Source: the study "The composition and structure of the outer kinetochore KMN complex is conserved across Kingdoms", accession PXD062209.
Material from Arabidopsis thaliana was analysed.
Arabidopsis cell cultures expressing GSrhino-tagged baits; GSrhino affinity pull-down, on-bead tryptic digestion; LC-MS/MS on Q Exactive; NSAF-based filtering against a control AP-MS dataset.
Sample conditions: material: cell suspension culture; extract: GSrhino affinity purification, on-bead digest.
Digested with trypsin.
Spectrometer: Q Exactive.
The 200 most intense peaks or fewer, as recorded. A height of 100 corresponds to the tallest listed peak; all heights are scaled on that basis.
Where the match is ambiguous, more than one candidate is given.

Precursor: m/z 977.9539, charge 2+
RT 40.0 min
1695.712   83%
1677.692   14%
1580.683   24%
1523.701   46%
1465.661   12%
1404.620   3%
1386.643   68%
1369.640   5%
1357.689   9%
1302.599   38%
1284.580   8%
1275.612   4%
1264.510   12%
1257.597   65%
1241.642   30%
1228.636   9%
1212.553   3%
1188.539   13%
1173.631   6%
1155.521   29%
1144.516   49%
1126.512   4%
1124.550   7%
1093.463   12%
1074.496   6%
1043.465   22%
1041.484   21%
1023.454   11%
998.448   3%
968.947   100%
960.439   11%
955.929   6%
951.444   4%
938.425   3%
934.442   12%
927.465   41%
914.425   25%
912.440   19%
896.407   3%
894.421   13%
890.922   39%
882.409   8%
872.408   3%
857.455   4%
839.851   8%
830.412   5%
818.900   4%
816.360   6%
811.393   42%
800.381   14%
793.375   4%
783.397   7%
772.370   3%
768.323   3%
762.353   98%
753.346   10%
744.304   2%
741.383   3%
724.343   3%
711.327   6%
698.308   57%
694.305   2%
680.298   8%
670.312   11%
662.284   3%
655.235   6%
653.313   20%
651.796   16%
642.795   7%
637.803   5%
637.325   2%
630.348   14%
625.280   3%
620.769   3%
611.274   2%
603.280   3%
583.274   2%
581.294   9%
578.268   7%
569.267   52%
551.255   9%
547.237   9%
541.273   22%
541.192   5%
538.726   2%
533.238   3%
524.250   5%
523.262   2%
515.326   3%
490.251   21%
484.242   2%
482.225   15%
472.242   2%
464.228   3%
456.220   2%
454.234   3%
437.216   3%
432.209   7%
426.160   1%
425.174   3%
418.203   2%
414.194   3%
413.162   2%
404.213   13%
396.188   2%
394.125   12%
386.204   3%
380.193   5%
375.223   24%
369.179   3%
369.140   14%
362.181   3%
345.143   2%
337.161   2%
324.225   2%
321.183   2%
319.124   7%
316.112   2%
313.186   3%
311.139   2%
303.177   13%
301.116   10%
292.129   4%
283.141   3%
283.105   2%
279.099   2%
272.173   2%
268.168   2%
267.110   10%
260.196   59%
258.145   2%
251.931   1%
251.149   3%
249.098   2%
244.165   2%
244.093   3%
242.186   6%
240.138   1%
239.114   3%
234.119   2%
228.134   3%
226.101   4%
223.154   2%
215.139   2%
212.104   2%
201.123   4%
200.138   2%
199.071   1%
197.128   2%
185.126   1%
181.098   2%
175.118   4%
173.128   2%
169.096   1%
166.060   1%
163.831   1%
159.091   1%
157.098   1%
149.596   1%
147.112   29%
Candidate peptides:
  SSSGLHELTENFYDDIK	firm
Mass error: -1.2 ppm
Share of listed intensity explained: 75%
Backbone bonds with an ion: 15 of 16
Order not shown by the fragments: S3-G4
Labelled peaks: 147.112 -> y1, 260.196 -> y2, 375.223 -> y3, 490.251 -> y4, 653.313 -> y5, 800.381 -> y6, 914.425 -> y7, 1043.465 -> y8, 1144.516 -> y9, 1257.597 -> y10, 1386.643 -> y11, 1523.701 -> y12, 762.353 -> y12++, 818.900 -> y13++, 890.922 -> y15++, 934.442 -> y16++, 319.124 -> b4, 432.209 -> b5, 569.267 -> b6, 698.308 -> b7, 811.393 -> b8, 912.440 -> b9, 1041.484 -> b10, 1155.521 -> b11, 578.268 -> b11++, 1302.599 -> b12, 651.796 -> b12++, 1465.661 -> b13, 1580.683 -> b14, 1695.712 -> b15, 242.186 -> y2-H2O, 472.242 -> y4-H2O, 896.407 -> y7-H2O, 1126.512 -> y9-H2O, 753.346 -> y12-H2O++, 882.409 -> y15-NH3++, 244.093 -> b3-H2O, 301.116 -> b4-H2O, 414.194 -> b5-H2O, 551.255 -> b6-H2O, 680.298 -> b7-H2O, 793.375 -> b8-H2O, 894.421 -> b9-H2O, 1284.580 -> b12-H2O, 642.795 -> b12-H2O++, 1677.692 -> b15-H2O, 839.851 -> b15-NH3++, 404.213 -> a5, 541.273 -> a6, 670.312 -> a7, 783.397 -> a8, 968.947 -> p-H2O++, 197.128 -> int(LT-H2O), 215.139 -> int(LT), 223.154 -> int(LH-CO), 239.114 -> int(HE-CO), 249.098 -> int(HE-H2O), 251.149 -> int(LH), 258.145 -> int(SGL), 267.110 -> int(HE), 279.099 -> int(YD), 283.141 -> int(FY-CO), 311.139 -> int(FY), 362.181 -> int(LHE-H2O), 380.193 -> int(LHE), 394.125 -> int(YDD), 437.216 -> int(GLHE), 541.192 -> int(FYDD)